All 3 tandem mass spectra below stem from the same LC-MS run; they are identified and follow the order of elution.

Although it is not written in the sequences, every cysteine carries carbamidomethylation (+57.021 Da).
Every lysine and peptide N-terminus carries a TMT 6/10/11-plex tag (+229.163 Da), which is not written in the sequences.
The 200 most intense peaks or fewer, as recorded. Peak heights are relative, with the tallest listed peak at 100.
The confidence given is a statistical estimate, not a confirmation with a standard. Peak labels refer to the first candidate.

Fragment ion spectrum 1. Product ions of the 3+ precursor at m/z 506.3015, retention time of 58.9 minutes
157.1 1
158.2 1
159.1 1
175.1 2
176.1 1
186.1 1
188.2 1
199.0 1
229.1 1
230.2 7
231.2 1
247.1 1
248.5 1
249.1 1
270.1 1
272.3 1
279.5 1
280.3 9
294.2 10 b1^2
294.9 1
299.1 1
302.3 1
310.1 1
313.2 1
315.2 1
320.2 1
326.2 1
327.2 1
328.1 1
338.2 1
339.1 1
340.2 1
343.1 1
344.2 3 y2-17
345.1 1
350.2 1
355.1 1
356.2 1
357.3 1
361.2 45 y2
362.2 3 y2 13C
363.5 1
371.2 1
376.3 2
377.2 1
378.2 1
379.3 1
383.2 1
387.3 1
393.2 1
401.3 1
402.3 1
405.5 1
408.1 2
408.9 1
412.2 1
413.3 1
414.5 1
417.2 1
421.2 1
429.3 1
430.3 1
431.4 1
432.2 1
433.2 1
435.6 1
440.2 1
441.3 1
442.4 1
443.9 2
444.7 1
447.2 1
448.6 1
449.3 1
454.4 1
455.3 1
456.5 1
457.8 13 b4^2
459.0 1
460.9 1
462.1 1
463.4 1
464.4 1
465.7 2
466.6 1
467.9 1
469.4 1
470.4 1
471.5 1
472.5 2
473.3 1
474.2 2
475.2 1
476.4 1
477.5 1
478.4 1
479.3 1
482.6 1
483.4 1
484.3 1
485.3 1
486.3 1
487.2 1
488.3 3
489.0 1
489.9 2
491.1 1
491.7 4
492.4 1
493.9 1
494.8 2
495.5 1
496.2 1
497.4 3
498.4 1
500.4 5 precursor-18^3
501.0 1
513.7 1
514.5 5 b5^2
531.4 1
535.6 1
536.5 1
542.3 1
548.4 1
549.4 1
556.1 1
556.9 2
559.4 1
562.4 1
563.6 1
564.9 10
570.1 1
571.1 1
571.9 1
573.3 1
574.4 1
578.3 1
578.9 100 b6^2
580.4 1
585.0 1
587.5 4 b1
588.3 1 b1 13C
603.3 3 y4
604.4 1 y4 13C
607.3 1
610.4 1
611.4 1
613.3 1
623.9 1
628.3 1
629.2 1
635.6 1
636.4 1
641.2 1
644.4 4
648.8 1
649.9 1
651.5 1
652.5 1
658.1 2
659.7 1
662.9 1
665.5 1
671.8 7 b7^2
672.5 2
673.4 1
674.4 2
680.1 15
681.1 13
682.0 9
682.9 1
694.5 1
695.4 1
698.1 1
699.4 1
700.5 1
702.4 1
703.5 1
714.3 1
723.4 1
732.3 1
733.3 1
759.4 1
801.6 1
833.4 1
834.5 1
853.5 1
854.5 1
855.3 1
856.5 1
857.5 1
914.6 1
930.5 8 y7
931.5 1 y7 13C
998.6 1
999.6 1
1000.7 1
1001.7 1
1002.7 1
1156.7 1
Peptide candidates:
- KPTEIEWR [99%]
Mods: only the fixed ones; Matched intensity: 55%; Species: Homo sapiens; Observed mass: 1515.883 Da; Order not shown by the fragments: P2-E4

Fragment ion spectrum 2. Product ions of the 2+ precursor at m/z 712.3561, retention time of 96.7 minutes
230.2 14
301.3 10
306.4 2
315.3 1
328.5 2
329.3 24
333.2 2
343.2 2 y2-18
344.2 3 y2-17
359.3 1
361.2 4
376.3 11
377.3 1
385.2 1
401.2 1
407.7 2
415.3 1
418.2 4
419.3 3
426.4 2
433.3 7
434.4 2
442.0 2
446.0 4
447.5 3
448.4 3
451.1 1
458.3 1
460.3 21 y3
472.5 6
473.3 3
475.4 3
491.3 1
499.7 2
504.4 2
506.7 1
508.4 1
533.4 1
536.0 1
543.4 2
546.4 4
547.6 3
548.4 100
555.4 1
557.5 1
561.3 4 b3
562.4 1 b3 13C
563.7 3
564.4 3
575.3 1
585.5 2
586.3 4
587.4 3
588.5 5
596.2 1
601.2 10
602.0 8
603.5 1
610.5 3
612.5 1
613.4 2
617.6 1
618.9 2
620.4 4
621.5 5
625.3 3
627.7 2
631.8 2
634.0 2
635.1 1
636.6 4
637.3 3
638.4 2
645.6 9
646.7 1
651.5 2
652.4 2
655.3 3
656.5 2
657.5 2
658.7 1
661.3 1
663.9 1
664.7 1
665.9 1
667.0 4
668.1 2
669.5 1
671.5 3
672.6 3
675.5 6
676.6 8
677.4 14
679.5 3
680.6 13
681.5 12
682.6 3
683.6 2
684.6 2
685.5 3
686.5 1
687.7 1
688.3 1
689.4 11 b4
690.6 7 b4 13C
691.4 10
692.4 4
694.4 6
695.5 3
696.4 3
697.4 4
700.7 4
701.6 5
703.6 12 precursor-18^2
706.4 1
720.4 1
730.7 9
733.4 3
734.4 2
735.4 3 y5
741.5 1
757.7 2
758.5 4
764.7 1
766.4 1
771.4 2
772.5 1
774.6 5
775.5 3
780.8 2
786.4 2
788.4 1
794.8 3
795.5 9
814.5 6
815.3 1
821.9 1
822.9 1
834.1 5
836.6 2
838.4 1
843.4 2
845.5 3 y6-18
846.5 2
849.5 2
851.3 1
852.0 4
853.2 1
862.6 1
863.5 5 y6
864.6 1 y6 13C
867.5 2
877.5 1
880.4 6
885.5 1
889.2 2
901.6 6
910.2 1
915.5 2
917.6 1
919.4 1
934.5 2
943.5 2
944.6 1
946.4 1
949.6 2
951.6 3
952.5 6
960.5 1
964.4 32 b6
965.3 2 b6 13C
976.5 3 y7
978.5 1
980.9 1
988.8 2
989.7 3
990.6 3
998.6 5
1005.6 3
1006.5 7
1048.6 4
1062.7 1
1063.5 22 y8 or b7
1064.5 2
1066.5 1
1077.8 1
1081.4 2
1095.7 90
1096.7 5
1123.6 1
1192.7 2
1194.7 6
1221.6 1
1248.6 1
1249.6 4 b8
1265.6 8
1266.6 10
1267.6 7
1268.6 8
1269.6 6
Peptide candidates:
- MSIQCDVWR [90%]
Mods: only the fixed ones; Matched intensity: 15%; Species: Homo sapiens; Observed mass: 1422.698 Da; Order not shown by the fragments: M1-S2, C5-D6, V7-W8

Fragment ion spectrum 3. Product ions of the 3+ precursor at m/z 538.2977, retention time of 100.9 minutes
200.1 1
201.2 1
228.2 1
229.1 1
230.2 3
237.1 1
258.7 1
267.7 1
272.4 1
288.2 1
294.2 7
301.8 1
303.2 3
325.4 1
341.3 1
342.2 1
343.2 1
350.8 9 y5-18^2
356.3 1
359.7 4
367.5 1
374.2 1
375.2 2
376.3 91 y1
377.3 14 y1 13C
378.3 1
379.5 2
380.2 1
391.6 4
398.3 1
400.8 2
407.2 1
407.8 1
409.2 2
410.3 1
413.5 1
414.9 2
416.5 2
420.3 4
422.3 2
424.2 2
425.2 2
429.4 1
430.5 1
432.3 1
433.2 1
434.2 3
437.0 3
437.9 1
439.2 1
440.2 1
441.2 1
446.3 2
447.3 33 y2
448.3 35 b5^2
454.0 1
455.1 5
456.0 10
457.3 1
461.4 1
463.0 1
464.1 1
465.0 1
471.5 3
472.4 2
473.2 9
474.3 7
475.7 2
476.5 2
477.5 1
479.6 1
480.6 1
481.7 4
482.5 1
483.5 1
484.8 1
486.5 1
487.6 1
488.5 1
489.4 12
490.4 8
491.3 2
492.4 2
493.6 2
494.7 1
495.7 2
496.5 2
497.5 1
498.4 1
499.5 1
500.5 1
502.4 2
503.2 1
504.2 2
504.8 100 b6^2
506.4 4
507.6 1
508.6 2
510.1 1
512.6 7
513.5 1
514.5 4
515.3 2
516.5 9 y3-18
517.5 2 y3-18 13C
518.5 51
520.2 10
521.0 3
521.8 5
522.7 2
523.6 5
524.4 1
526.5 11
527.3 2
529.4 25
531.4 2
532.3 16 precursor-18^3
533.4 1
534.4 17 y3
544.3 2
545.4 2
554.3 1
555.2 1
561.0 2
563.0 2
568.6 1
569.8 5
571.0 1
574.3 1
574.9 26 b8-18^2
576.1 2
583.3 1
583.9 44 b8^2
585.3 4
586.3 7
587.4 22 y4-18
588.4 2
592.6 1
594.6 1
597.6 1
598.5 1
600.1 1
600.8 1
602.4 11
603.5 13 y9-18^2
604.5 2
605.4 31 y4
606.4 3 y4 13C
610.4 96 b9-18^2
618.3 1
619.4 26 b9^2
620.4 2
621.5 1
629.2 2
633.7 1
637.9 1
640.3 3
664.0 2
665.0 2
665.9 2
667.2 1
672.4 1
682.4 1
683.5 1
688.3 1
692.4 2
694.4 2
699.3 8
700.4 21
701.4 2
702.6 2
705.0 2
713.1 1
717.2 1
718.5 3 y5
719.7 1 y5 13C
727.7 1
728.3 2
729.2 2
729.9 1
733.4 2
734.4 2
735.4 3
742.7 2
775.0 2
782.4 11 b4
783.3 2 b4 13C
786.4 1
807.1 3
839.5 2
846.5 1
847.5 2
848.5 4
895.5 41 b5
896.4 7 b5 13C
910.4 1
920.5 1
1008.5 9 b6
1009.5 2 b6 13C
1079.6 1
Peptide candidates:
- CYNDLLASAK [99%]
Mods: only the fixed ones; Matched intensity: 59%; Species: Homo sapiens; Observed mass: 1611.871 Da; Order not shown by the fragments: C1-D4

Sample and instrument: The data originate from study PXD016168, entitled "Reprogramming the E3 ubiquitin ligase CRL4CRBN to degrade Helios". Sample source (organism): Homo sapiens. Recorded for this sample: run type: fraction series; strain: Jurkat; material: cells; health: T-cell acute lymphoblastic leukemia cell line; time: 4 hours; tmt channels: vehicle (DMSO) x3, ALV1 1 µM, ALV2 1 µM; fraction: 7. The protease used was trypsin. Fragmentation: CID; instrument: Orbitrap Fusion Lumos. MS2 resolution: low (0.5 m/z tolerance).